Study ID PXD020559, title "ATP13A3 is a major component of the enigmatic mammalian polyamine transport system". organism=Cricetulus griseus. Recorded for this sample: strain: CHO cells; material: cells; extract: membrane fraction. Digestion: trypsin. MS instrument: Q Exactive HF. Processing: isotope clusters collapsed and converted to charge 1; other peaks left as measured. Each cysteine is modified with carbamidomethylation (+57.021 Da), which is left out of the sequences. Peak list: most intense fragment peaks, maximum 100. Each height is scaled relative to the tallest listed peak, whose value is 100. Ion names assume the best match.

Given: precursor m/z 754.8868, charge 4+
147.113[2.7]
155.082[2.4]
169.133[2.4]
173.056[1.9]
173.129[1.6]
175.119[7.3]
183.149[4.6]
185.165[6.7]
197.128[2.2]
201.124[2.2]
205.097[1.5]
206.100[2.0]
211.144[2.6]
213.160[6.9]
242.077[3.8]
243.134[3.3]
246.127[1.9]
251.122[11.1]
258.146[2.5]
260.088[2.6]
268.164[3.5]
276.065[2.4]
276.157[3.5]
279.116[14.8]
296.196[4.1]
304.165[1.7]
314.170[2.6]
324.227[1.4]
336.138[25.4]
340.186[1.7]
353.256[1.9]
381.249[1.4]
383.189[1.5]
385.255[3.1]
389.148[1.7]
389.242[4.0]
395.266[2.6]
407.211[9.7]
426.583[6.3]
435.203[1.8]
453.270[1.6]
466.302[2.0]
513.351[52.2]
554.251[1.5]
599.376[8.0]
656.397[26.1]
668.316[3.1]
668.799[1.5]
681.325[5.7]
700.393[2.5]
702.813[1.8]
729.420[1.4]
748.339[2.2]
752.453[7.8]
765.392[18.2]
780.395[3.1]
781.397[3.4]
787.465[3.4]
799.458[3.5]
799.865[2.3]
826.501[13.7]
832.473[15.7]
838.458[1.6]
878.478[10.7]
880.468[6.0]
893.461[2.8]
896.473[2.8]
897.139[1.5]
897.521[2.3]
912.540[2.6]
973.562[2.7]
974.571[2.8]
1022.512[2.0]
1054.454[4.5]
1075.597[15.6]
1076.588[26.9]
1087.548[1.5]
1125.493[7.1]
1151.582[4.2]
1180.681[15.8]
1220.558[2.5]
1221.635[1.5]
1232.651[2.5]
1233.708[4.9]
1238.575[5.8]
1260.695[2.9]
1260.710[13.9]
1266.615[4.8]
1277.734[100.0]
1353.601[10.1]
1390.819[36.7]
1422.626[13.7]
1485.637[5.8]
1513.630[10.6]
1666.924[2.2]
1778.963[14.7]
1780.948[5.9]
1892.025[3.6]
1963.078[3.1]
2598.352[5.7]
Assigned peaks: nothing assigned
Best candidate: none found
Measured neutral mass: 3015.518 Da